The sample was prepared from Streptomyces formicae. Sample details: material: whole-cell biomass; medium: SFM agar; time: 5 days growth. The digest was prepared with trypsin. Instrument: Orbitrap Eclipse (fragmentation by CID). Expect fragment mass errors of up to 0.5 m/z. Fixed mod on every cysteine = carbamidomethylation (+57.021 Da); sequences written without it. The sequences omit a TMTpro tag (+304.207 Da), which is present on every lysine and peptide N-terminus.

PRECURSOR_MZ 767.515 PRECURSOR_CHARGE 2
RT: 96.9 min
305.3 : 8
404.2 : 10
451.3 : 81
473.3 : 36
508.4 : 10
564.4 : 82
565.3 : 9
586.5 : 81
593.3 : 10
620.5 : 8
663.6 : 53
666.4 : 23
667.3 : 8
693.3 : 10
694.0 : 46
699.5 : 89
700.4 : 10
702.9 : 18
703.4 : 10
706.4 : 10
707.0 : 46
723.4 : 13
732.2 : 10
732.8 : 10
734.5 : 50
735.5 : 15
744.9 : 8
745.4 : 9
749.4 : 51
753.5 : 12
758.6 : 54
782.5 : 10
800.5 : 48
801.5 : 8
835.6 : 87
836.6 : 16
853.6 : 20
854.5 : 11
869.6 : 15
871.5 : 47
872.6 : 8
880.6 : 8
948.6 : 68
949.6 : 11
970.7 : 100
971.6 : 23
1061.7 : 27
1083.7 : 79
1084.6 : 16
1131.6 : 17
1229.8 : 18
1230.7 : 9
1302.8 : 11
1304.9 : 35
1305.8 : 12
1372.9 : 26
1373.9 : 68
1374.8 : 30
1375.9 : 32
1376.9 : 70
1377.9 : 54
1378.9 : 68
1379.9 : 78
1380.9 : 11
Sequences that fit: {"PALLTAVLK": "firm, 99%"}
Mods: only the fixed ones; Theoretical neutral mass: 1533.0151 Da; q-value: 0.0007; Organism: Streptomyces formicae; Stretches of unproven order: P1-A2
Peak assignments:
451.3  y1
473.3  b2
564.4  y2
565.3  y2 13C
586.5  b3
663.6  y3
699.5  b4
700.4  b4 13C
734.5  y4
735.5  y4 13C
758.6  parent-H2O++
782.5  b5-H2O
800.5  b5
801.5  b5 13C
835.6  y5
836.6  y5 13C
853.6  b6-H2O
854.5  b6-H2O 13C
871.5  b6
872.6  b6 13C
948.6  y6
949.6  y6 13C
970.7  b7
971.6  b7 13C
1061.7  y7
1083.7  b8
1084.6  b8 13C